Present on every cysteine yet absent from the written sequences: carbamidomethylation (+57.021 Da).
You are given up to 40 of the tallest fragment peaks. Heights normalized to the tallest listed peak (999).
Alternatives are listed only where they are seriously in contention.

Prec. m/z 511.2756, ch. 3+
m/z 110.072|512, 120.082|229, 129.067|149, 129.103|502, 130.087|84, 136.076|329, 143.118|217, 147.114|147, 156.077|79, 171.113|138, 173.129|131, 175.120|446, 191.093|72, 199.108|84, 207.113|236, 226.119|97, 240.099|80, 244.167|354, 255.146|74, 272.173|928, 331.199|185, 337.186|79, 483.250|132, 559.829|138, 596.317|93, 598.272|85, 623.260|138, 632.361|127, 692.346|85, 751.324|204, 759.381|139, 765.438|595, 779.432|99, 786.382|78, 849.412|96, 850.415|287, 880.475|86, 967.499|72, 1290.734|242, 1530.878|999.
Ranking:
1. KAVEHSTFTTVSPK - high
Calculated monoisotopic mass: 1530.8042 Da; Error: +0.5 ppm; Taxon: Streptomyces rimosus; Neutral mass: 1530.805 Da; Order not fixed by the main ion series: K1-H5, T9-V11
Annotation: 110.072 Imm-H, 129.103 y1-H2O, 244.167 y2, 120.082 Imm-F, 331.199 y3, 147.114 y1, 632.361 y6, 779.432 y7, 880.475 y8, 130.087 y1-NH3, 967.499 y9

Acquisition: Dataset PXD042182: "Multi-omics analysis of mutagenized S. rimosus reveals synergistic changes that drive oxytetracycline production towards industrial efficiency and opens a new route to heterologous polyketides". Sample: Streptomyces rimosus subsp. rimosus. Recorded for this sample: material: cells. Peptides were generated by digestion with trypsin. Data acquired on Q Exactive HF. Processing: isotope clusters collapsed and converted to charge 1; other peaks left as measured.